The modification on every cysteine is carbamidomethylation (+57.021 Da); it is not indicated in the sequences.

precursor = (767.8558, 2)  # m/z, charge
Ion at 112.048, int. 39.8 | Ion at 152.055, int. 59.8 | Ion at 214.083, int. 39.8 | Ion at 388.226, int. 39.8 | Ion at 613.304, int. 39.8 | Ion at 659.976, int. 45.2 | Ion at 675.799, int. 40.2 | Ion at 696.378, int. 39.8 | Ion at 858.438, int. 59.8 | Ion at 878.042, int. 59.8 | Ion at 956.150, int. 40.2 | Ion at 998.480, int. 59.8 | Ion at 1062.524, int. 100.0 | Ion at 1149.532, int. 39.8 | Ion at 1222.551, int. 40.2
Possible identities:
  IAAGCGM(ox)QVQDVNR (90%)
Modified residues: oxidation on M7
Calculated monoisotopic mass: 1533.7028 Da
Mass error: -3.7 ppm
Share of listed intensity explained: 30%
From protein: Signal recognition particle protein (ffh, P0AGD9)
Protein's organism: Escherichia coli
Measured neutral mass: 1533.697 Da
Marked peaks:
Ion at 112.048, int. 39.8 (n/a) | Ion at 152.055, int. 59.8 (n/a) | Ion at 214.083, int. 39.8 (n/a) | Ion at 388.226, int. 39.8 (y3+) | Ion at 613.304, int. 39.8 (y5-H2O+) | Ion at 659.976, int. 45.2 (n/a) | Ion at 675.799, int. 40.2 (y12++) | Ion at 696.378, int. 39.8 (n/a) | Ion at 858.438, int. 59.8 (y7+) | Ion at 878.042, int. 59.8 (n/a) | Ion at 956.150, int. 40.2 (n/a) | Ion at 998.480, int. 59.8 (n/a) | Ion at 1062.524, int. 100.0 (n/a) | Ion at 1149.532, int. 39.8 (n/a) | Ion at 1222.551, int. 40.2 (y10+)

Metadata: Sample from Escherichia coli. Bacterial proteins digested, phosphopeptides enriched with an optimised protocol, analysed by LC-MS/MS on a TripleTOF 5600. Conditions of this sample: extract: phosphopeptide enrichment. The digesting enzyme was trypsin. Acquisition instrument: TripleTOF 5600.